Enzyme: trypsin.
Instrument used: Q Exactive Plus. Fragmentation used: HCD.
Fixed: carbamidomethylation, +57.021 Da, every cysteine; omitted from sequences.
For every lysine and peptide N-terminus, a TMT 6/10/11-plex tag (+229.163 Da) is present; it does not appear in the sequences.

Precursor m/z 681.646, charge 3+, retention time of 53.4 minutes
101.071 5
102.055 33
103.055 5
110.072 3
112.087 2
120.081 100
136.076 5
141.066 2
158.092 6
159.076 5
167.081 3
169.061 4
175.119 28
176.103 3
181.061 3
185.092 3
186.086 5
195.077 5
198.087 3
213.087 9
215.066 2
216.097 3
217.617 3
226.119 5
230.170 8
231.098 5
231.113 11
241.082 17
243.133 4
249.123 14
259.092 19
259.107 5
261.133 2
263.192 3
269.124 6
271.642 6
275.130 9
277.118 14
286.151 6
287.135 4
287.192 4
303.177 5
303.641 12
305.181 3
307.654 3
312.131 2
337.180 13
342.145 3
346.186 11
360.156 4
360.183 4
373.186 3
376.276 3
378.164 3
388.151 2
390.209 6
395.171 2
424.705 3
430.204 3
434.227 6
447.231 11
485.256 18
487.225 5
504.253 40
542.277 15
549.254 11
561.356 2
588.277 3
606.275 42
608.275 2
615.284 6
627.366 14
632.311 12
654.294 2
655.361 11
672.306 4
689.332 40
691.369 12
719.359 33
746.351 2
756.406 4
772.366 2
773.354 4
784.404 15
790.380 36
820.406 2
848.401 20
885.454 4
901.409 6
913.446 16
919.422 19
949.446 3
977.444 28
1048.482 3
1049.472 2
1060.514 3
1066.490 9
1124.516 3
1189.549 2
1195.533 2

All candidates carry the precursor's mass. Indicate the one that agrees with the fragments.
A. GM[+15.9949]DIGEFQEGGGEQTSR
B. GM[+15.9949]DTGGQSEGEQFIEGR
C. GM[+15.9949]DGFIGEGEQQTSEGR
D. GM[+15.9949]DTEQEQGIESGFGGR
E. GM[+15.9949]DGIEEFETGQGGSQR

E. Matches among the b and y ions: 8 for A, 4 for B, 6 for C, 5 for D and 19 for E.

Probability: 0.99
Matched peaks: 101.071: imm. Q, 102.055: imm. E, 112.087: imm. R-NH3, 120.081: imm. F, 141.066: internal-TG-H2O, 158.092: y1-NH3, 159.076: internal-TG, 175.119: y1, 186.086: internal-GQ, 198.087: internal-SQ-H2O, 213.087: internal-ET-H2O, 216.097: internal-SQ, 230.170: whole tag, 231.098: internal-ET, 241.082: internal-EE-H2O, 243.133: internal-IE, 249.123: internal-EF-CO, 259.092: internal-EE, 259.107: internal-EF-H2O, 269.124: internal-TGQ-H2O, 277.118: internal-EF, 286.151: y2-NH3, 287.135: internal-TGQ, 287.192: b1, 303.177: y2, 307.654: y6-H2O++, 360.156: internal-FET-H2O, 373.186: y3-NH3, 378.164: internal-FET, 390.209: y3, 430.204: y4-NH3, 434.227: b2, 447.231: y4, 485.256: b3-CH4SO, 487.225: y5-NH3, 504.253: y5, 542.277: b4-CH4SO, 549.254: b3, 606.275: b4, 615.284: y6-NH3, 632.311: y6, 655.361: b5-CH4SO, 672.306: y7-NH3, 689.332: y7, 691.369: a5, 719.359: b5, 772.366: y8-H2O, 773.354: y8-NH3, 784.404: b6-CH4SO, 790.380: y8, 820.406: a6, 848.401: b6, 901.409: y9-H2O, 913.446: b7-CH4SO, 919.422: y9, 949.446: a7, 977.444: b7, 1048.482: y10-H2O, 1049.472: y10-NH3, 1060.514: b8-CH4SO, 1066.490: y10, 1124.516: b8, 1189.549: b9-CH4SO, 1195.533: y11